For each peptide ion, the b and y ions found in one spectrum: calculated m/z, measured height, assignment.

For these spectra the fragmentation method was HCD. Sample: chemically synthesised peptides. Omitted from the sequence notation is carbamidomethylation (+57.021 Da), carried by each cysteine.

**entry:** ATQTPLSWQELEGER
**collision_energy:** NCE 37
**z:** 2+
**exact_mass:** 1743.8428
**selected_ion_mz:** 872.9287
m/z (Th)|RA|assignment
173.092|62|b2
175.119|153|y1
301.151|56|b3
304.162|14|y2
361.183|296|y3
402.198|108|b4
490.226|102|y4
603.310|178|y5
672.333|67|y11++
732.352|162|y6
860.411|249|y7
1046.490|296|y8
1133.522|543|y9
1246.606|135|y10
1343.659|1000|y11
1444.707|114|y12

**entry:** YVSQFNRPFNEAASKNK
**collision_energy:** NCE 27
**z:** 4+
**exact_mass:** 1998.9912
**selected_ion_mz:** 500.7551
m/z (Th)|RA|assignment
147.113|32|y1
238.645|12|y4++
261.156|48|y2
263.139|224|b2
274.164|23|y5++
309.682|54|y6++
350.171|16|b3
374.203|8|y7++
389.251|16|y3
421.226|7|y11+++
431.225|20|y8++
448.225|13|b7++
459.241|10|y12+++
476.283|102|y4
478.230|13|b4
496.751|94|b8++
508.264|60|y13+++
547.320|214|y5
550.950|70|y14+++
553.285|35|y10++
570.285|14|b9++
579.960|1000|y15+++
580.622|363|b15+++
612.983|128|y16+++
618.357|117|y6
627.307|27|b10++
631.336|29|y11++
688.357|195|y12++
691.828|41|b11++
747.400|36|y7
761.892|824|y13++
806.381|5|b14++
825.921|36|y14++
861.442|26|y8
869.437|43|y15++
870.429|15|b15++
895.442|7|b7
992.495|8|b8
1008.511|5|y9
1105.564|8|y10

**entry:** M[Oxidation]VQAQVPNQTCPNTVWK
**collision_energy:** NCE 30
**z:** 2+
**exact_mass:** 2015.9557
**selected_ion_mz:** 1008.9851
m/z (Th)|RA|assignment
147.113|22|y1
247.111|250|b2
333.192|195|y2
375.170|608|b3
432.261|40|y3
446.207|335|b4
533.308|20|y4
574.265|349|b5
672.822|49|y11++
673.334|301|b6
744.404|482|y6
904.435|135|y7
1005.482|114|y8
1133.541|16|y9
1247.584|39|y10
1344.636|1000|y11
1443.705|121|y12
1642.801|20|y14

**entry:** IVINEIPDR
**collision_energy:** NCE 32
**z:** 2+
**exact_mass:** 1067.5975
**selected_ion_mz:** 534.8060
m/z (Th)|RA|assignment
175.119|210|y1
213.160|588|b2
290.146|12|y2
326.244|34|b3
372.188|17|y6++
387.199|442|y3
428.730|27|y7++
440.287|9|b4
478.264|3|y8++
500.283|275|y4
569.329|33|b5
629.325|261|y5
743.368|705|y6
856.452|1000|y7
955.521|124|y8

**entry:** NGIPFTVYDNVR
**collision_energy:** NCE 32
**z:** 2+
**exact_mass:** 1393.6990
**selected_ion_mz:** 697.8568
m/z (Th)|RA|assignment
172.072|428|b2
175.119|38|y1
274.187|9|y2
285.156|364|b3
382.208|4|b4
388.230|123|y3
503.257|34|y4
507.256|7|y8++
555.783|97|y9++
612.325|5|y10++
666.321|134|y5
765.389|86|y6
866.437|211|y7
1013.505|87|y8
1110.558|1000|y9

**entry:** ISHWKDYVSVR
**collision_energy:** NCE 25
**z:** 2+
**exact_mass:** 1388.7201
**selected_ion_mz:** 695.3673
m/z (Th)|RA|assignment
175.119|82|y1
201.123|14|b2
274.187|9|y2
338.182|320|b3
361.219|63|y3
460.288|39|y4
524.262|176|b4
526.780|56|y8++
595.309|1000|y9++
623.351|186|y5
638.825|438|y10++
652.357|68|b5
738.378|242|y6
767.383|96|b6
866.473|359|y7
930.447|11|b7
1029.515|37|b8
1052.552|372|y8
1116.547|11|b9
1189.611|29|y9
1215.616|28|b10

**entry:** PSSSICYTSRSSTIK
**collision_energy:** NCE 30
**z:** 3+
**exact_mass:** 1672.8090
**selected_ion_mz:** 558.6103
m/z (Th)|RA|assignment
147.113|156|y1
185.092|147|b2
260.197|44|y2
272.124|19|b3
359.156|19|b4
361.245|18|y3
472.240|8|b5
521.780|22|y9++
535.309|8|y5
601.795|141|y10++
613.777|7|b11++
632.271|7|b6
657.293|22|b12++
658.337|82|y11++
691.410|7|y6
701.853|157|y12++
707.817|38|b13++
745.369|612|y13++
778.442|23|y7
788.885|1000|y14++
879.489|55|y8
1042.553|49|y9
1202.583|61|y10
1315.667|18|y11
1414.627|7|b13

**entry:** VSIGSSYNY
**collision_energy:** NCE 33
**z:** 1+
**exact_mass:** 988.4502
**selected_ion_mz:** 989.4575
m/z (Th)|RA|assignment
182.081|123|y1
187.108|431|b2
296.124|1000|y2
300.192|49|b3
357.213|385|b4
444.245|114|b5
459.187|204|y3
531.277|165|b6
546.219|80|y4
633.251|58|y5
690.273|83|y6
694.341|67|b7
803.357|142|y7
808.384|71|b8

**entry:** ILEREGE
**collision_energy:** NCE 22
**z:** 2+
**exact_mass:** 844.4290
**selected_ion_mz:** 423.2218
m/z (Th)|RA|assignment
148.060|24|y1
205.082|17|y2
227.175|228|b2
321.184|1|b5++
334.124|4|y3
349.695|4|b6++
356.218|8|b3
366.680|48|y6++
490.226|69|y4
512.319|12|b4
619.268|1000|y5
641.362|18|b5
698.383|31|b6
732.352|582|y6

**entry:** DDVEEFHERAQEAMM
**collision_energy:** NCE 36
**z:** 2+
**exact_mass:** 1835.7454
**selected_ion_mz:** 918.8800
m/z (Th)|RA|assignment
150.058|220|y1
231.061|562|b2
281.099|314|y2
330.130|640|b3
352.136|21|y3
459.172|372|b4
481.179|14|y4
551.742|64|y9++
579.247|223|b9++
588.215|240|b5
609.237|11|y5
614.765|199|b10++
625.276|22|y10++
678.794|505|b11++
680.274|23|y6
689.798|21|y11++
735.283|92|b6
743.316|1000|b12++
754.319|38|y12++
778.834|716|b13++
803.853|33|y13++
836.375|245|y7
844.354|128|b14++
861.367|14|y14++
872.342|102|b7
965.418|329|y8
1001.385|60|b8
1102.477|456|y9
1157.486|81|b9
1228.523|68|b10
1249.545|260|y10
1356.582|25|b11
1378.588|95|y11
1485.624|9|b12
1507.630|19|y12

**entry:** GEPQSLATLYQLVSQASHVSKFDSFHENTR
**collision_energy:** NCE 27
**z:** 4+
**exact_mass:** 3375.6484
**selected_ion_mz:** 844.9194
m/z (Th)|RA|assignment
175.119|326|y1
187.071|237|b2
499.215|174|b5
656.311|141|y5
683.336|182|b7
773.049|244|y20+++
802.384|149|y13++
803.379|229|y6
827.403|428|y21+++
829.755|613|b23+++
881.419|159|y15++
898.781|346|y23+++
922.460|1000|y24+++
945.448|188|y16++
960.154|308|y25+++
988.964|668|y17++
989.165|406|y26+++
996.489|154|b27+++
1038.498|432|y18++
1064.202|405|y28+++
1095.040|388|y19++
1159.070|347|y20++
1240.601|337|y21++
1244.129|174|b23++